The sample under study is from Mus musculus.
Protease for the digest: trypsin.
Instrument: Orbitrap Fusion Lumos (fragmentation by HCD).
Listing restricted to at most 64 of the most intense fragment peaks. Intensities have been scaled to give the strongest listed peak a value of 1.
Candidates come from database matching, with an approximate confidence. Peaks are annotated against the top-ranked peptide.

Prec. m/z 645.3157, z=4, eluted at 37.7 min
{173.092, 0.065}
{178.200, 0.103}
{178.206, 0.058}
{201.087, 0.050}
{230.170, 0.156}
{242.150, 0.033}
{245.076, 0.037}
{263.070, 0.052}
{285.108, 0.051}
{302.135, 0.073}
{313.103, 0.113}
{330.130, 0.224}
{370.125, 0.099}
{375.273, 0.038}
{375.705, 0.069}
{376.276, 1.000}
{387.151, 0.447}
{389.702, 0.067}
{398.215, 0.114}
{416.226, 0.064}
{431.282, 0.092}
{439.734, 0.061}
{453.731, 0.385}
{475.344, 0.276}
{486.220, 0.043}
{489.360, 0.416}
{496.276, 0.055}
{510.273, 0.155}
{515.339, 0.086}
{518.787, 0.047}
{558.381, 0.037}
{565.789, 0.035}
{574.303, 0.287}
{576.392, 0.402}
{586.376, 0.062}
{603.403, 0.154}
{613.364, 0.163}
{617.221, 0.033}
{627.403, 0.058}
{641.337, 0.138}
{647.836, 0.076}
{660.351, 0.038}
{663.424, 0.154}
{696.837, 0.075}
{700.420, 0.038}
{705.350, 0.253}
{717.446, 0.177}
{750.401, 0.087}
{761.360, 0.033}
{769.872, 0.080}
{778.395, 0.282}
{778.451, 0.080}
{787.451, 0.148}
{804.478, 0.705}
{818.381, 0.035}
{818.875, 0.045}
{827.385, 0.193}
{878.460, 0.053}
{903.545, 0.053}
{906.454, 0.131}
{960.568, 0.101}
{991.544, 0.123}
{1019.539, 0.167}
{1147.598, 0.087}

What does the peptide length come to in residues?
It has 20 residues.

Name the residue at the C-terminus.
Lysine, written K.

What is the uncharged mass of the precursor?
(m/z − 1.00728) × 4 = 2577.234 Da.

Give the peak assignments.
230.17 cleaved tag
242.15 internal QI
245.08 internal DE
263.07 internal DM[+15.9949]
376.28 y1
389.70 b7²⁺
398.22 b4-H2O
416.23 b4
453.73 b8²⁺
489.36 y2
510.27 b9²⁺
558.38 y3-H2O
565.79 b10-NH3²⁺
574.30 b10²⁺
576.39 y3
641.34 b6
647.84 b11²⁺
663.42 y4
696.84 b12-NH3²⁺
705.35 b12²⁺
750.40 a7
769.87 b13²⁺
778.40 b7
778.45 y5
818.38 b14-H2O²⁺
818.88 b14-NH3²⁺
827.39 b14²⁺
878.46 a8
906.45 b8
991.54 a9
1019.54 b9
1147.60 b10

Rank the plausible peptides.
ASTRPQHQIQFDEDM[+15.9949]DSSLK[+229.1629]
How sure: almost certain